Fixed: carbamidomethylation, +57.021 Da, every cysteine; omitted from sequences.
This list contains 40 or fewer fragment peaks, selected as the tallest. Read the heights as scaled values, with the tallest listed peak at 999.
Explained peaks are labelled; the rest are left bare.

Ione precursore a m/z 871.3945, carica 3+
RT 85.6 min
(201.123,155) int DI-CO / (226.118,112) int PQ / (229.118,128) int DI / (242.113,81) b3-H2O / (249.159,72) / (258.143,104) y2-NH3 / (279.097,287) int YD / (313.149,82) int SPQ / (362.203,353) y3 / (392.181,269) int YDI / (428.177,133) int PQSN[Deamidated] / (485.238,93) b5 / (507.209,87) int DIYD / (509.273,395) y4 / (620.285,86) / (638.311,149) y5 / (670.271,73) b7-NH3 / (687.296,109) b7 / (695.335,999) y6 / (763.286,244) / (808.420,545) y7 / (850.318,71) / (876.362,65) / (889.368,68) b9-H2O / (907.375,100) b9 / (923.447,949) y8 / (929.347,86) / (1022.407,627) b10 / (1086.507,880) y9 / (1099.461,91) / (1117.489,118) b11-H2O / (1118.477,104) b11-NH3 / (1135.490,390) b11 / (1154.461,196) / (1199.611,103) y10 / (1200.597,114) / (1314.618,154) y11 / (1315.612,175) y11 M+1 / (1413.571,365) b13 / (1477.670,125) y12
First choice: ATSPQSN[Deamidated]GYDIYDLYDLGEFSQK, probability 0.95
Formula: C116H166N26O43 | Calculated mass: 2611.1602 Da | Bonds covered: 14 of 22 | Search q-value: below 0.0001 | Order taken from the database: A1-Q5, S6-N7, G8-Y9, S21-K23

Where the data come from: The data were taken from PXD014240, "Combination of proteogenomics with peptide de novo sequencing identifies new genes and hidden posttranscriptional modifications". Species of origin: Sordaria macrospora. Digest: trypsin.